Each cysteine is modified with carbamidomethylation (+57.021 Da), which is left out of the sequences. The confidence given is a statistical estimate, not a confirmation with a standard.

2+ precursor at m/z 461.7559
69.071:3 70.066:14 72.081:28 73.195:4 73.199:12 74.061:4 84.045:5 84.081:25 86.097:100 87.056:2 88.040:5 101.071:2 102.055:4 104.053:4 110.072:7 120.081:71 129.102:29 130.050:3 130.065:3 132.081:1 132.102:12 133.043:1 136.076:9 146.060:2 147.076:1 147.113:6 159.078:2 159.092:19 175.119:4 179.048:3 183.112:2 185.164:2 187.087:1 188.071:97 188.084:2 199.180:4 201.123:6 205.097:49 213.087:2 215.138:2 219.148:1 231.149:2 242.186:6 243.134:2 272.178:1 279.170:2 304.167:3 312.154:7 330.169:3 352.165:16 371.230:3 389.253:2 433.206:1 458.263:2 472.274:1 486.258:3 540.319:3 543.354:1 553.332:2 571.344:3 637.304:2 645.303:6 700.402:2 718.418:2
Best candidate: LKETVFW - good
Modifications: none | Elemental formula: C46H67N9O11 | Calculated mass: 921.4960 Da | Error: +1.3 ppm | Cleavages seen: 5 of 6 | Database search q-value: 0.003 | Observed mass: 921.497 Da | Termini: one end was not made by the enzyme
What each peak is: imm(V) = 72.081, imm(T) = 74.061, imm(E-H2O) = 84.045, imm(K-NH3) = 84.081, imm(L/I) = 86.097, imm(E) = 102.055, imm(F) = 120.081, imm(W) = 159.092, internal TV-H2O = 183.112, y1-H2O = 187.087, internal TV = 201.123, y1 = 205.097, b2 = 242.186, internal ETV-H2O = 312.154, internal ETV = 330.169, y2 = 352.165, b3 = 371.230, internal KETV = 458.263, b4 = 472.274, a5 = 543.354, b5-H2O = 553.332, b5 = 571.344, b6-H2O = 700.402, b6 = 718.418

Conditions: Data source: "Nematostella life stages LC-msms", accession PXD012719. Sample species: Nematostella vectensis. Digest: trypsin. The peptide ions were fragmented by HCD; the mass spectrometer was Q Exactive.